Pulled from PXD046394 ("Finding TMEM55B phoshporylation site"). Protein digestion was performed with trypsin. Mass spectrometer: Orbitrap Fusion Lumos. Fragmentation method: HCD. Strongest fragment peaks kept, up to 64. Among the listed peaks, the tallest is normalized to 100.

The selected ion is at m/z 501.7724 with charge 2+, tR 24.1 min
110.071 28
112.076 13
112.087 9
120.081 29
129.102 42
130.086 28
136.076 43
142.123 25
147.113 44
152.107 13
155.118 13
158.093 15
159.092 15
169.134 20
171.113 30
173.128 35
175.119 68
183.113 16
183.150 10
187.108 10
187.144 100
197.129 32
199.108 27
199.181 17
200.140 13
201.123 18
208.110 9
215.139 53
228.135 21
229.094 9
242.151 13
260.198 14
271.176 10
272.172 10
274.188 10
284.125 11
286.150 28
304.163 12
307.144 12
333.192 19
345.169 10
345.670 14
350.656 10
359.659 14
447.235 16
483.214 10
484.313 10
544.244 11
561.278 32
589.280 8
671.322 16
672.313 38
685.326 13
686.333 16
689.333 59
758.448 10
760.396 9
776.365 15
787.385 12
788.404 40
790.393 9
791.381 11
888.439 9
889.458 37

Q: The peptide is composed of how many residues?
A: Its length is 8 residues.

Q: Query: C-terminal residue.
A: Lysine, symbol K.

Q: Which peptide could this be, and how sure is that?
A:
* LTVQNNWK 0.99

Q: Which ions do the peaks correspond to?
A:
129.102	y1-H2O
130.086	y1-NH3
147.113	y1
159.092	imm. W
187.144	a2
197.129	b2-H2O
215.139	b2
333.192	y2
345.169	y5++
447.235	y3
561.278	y4
672.313	y5-NH3
689.333	y5
788.404	y6
889.458	y7

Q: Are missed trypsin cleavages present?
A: No site was missed.

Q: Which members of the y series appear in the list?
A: y1, y2, y3, y4, y5, y6 and y7.